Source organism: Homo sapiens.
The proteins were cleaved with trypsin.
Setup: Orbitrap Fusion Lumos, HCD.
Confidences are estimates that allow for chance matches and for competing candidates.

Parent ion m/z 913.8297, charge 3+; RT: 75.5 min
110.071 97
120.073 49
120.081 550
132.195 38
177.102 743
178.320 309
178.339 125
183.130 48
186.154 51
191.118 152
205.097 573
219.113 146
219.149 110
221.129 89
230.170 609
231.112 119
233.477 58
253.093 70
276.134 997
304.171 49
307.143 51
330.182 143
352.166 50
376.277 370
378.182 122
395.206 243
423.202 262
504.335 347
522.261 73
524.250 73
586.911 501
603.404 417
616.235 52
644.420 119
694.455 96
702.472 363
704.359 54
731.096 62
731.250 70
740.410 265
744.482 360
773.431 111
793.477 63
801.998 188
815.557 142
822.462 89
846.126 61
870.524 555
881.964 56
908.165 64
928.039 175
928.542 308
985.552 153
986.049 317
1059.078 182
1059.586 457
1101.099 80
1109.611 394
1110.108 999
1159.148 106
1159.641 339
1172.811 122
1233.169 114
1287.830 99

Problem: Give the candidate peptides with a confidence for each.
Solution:
1) GFAFVTFDDHDTVDK[TMT6plex]IVVQK[TMT6plex] [confident]

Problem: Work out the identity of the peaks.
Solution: y(15)(2+) iso1 at 1110.108; b(3) at 276.134; a(2) at 177.102; tag ion at 230.170; b(2) at 205.097; y(11)(2+) at 870.524; imm(F) at 120.081; y(6)(2+) at 586.911; y(3) at 603.404; y(15)(2+) at 1109.611; y(1) at 376.277; y(4) at 702.472; y(9)(2+) at 744.482; y(2) at 504.335; y(13)(2+) iso1 at 986.049; y(12)(2+) iso1 at 928.542; b(4) at 423.202; a(4) at 395.206; y(10)(2+) at 801.998; y(14)(2+) at 1059.078; y(12)(2+) at 928.039; y(13)(2+) at 985.552; int. FA-CO at 191.118; int. FA at 219.113; y(5) at 815.557; y(6) at 1172.811; y(7)(2+) at 644.420; y(16)(2+) at 1159.148; y(7) at 1287.830; imm(H) at 110.071; y(15)-NH3(2+) at 1101.099; int. DH at 253.093; y(10)-NH3(2+) at 793.477

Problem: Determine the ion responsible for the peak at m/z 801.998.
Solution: m/z 801.998 = y(10)(2+); the last 10 residues (DTVDKIVVQK), charge 2+.

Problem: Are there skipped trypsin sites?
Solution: Missed cleavage count: 1; located after K15.

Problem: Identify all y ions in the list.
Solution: y1, y2, y3, y4, y5, y6, y7, y9, y10, y11, y12, y13, y14, y15 and y16.

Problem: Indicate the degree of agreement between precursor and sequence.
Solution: We calculate m/z 913.8301, so the error is -0.5 ppm.